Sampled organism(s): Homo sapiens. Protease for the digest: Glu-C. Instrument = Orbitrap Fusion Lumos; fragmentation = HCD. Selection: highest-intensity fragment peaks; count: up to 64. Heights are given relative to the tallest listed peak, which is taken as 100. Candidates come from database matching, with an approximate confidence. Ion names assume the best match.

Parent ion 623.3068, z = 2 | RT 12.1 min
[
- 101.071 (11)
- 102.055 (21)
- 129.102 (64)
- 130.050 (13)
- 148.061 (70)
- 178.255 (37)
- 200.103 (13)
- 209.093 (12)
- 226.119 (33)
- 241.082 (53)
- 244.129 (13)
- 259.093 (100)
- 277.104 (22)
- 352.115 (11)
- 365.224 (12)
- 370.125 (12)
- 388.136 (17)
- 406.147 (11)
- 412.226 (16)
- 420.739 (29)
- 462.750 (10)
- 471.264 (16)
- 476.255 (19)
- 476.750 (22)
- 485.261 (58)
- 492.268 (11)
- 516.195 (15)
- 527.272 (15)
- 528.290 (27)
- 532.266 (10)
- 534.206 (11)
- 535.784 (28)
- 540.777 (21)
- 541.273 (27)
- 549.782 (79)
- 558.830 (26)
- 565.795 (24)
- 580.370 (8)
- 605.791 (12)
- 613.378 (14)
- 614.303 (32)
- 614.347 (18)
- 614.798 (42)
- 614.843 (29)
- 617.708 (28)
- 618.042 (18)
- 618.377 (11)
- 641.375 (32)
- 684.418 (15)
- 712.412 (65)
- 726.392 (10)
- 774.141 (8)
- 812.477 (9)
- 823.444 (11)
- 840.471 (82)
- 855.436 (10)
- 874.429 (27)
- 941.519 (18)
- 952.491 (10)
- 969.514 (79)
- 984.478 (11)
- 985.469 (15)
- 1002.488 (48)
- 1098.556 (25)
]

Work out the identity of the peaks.
259.093 y2-H2O; 840.471 b7; 549.782 b9++; 969.514 b8; 148.061 y1; 712.412 b6; 485.261 b8++; 1002.488 y8; 614.798 precursor-NH3++; 226.119 b2-H2O; 641.375 b5; 614.303 precursor-H2O++; 420.739 b7++; 874.429 y7; 528.290 b4; 541.273 b9-NH3++; 1098.556 b9; 565.795 y9++; 476.750 b8-NH3++; 277.104 y2; 102.055 immonium E; 540.777 b9-H2O++; 476.255 b8-H2O++; 941.519 a8; 388.136 y3-H2O; 412.226 b7-NH3++; 516.195 y4-H2O; 684.418 a6; 985.469 y8-NH3; 613.378 a5; 244.129 b2; 130.050 y1-H2O; 200.103 internal AQ; 823.444 b7-NH3; 534.206 y4; 406.147 y3; 101.071 immonium Q; 984.478 y8-H2O; 952.491 b8-NH3; 812.477 a7

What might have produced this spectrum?
DKQRLAQEEE (99%)

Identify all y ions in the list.
y1, y2, y3, y4, y7, y8 and y9.

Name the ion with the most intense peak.
m/z 259.093, ion y2-H2O, the last 2 residues (EE), charge 1+ after loss of water.

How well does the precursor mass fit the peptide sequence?
Theoretical m/z 623.3071; mass error -0.5 ppm.